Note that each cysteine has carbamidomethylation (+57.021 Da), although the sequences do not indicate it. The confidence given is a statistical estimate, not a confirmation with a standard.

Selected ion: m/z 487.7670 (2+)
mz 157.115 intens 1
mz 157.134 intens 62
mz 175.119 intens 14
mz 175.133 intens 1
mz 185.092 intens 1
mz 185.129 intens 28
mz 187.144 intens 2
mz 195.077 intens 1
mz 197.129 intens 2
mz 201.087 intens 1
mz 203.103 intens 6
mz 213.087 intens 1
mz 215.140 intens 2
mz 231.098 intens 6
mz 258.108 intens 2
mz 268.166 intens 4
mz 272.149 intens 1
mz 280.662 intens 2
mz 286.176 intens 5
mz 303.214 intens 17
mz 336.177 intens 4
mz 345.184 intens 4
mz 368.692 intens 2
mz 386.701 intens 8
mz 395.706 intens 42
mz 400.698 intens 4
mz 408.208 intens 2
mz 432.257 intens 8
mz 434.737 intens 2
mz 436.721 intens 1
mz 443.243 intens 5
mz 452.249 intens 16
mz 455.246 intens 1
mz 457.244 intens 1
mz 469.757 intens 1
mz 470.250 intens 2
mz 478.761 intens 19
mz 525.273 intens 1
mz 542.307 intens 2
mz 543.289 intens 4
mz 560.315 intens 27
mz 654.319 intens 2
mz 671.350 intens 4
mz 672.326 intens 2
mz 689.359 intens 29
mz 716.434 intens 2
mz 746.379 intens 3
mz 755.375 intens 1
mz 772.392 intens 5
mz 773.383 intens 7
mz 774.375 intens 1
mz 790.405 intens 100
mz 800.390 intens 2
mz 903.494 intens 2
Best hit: ALTEQEKR
ID confidence: 99%
Runners-up: -
Modified residues: none | Error: +0.2 ppm | Intensity explained: 93%
Labelled peaks:
m/z 157.134: a2
m/z 175.119: y1
m/z 185.129: b2
m/z 187.144: int(LT-CO)
m/z 197.129: int(LT-H2O)
m/z 203.103: int(TE-CO)
m/z 213.087: int(TE-H2O)
m/z 215.140: int(LT)
m/z 231.098: int(TE)
m/z 258.108: int(EQ)
m/z 268.166: b3-H2O
m/z 272.149: y4-NH3++
m/z 280.662: y4++
m/z 286.176: b3
m/z 303.214: y2
m/z 336.177: y5-H2O++
m/z 345.184: y5++
m/z 386.701: y6-H2O++
m/z 395.706: y6++
m/z 432.257: y3
m/z 443.243: y7-H2O++
m/z 452.249: y7++
m/z 478.761: parent-H2O++
m/z 525.273: b5-H2O
m/z 542.307: y4-H2O
m/z 543.289: y4-NH3
m/z 560.315: y4
m/z 671.350: y5-H2O
m/z 672.326: b6
m/z 689.359: y5
m/z 772.392: y6-H2O
m/z 773.383: y6-NH3
m/z 790.405: y6
m/z 903.494: y7

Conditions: The origin of the sample is Aquifex aeolicus. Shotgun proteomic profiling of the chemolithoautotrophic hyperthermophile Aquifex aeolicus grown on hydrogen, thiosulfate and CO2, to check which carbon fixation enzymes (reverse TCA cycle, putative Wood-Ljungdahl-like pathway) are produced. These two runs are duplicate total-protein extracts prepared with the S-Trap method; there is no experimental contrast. Recorded for this sample: strain: VF5; material: cells; medium: SME mineral medium with H2/CO2 and thiosulfate; time: late exponential phase; extract: soluble fraction. Protease used: trypsin. These are HCD spectra acquired on Q Exactive.